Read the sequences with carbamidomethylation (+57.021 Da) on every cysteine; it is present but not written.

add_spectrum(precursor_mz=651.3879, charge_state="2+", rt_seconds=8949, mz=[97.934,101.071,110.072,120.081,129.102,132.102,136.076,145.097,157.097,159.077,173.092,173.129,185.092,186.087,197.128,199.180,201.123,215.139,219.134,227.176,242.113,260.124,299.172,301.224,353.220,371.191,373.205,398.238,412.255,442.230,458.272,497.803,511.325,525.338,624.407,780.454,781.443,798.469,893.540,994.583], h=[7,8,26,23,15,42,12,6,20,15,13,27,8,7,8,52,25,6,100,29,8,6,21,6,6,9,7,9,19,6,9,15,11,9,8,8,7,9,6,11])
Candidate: LIGQIVSSITASL
Confidence in the match: confident, 99%
Monoisotopic mass: 1300.7602 Da
Mass error: +0.8 ppm
Intensity explained: 69%
Bonds covered: 7 of 12
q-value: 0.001
Precursor neutral mass: 1300.761 Da
Peptide ends: one end was not made by the enzyme
Order not shown by the fragments: G3-Q4, I9-A11
Fragment ions:
219.134 → y2
199.180 → a2
132.102 → y1
227.176 → b2
201.123 → y2-H2O
299.172 → int. IGQ
412.255 → b4
159.077 → int. AS
173.092 → int. TA
994.583 → b10-H2O
525.338 → b5
798.469 → b8
398.238 → int. GQIV
197.128 → int. IT-H2O
101.071 → imm(Q)
780.454 → b8-H2O
624.407 → b6
242.113 → int. TAS-H2O
186.087 → int. GQ
373.205 → y4-H2O
781.443 → b8-NH3
145.097 → int. TA-CO
260.124 → int. TAS
215.139 → int. IT
893.540 → b9-H2O

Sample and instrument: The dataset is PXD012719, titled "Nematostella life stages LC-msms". Organism of origin: Nematostella vectensis. Enzymatic digestion was performed using trypsin. The spectra come from Q Exactive, and fragmentation was by HCD.